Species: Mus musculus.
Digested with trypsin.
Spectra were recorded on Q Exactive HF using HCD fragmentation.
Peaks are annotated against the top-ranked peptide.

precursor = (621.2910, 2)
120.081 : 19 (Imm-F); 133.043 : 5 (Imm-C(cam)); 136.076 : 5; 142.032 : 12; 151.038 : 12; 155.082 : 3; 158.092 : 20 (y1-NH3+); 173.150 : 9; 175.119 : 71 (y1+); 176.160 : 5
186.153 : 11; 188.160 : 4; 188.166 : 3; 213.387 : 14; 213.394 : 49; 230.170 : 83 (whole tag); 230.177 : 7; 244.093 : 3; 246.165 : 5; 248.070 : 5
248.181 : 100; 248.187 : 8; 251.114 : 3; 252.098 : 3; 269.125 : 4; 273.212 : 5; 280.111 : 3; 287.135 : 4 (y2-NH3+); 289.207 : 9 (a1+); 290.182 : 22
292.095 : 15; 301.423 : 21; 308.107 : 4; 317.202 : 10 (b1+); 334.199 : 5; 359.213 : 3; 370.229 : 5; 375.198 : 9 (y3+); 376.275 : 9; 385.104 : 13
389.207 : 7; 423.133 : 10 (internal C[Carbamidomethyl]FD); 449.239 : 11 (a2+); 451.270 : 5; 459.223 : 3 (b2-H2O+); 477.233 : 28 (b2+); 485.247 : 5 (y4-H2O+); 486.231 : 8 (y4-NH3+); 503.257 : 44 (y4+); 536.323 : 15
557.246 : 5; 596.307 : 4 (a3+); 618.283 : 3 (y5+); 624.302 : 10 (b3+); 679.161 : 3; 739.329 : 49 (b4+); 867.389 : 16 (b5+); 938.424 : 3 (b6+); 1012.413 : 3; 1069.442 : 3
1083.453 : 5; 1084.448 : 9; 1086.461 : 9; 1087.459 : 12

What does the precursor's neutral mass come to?
With 1.00728 as the proton mass, (m/z − 1.00728) × 2 = 1240.567 Da.

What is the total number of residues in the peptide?
The peptide has 8 residues.

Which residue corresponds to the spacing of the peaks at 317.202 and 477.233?
Spacing 160.031 -> cysteine (C) with carbamidomethylation, residue mass 160.031.

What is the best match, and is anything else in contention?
{"[TMT6plex]-SC[Carbamidomethyl]FDQAER": "99%"}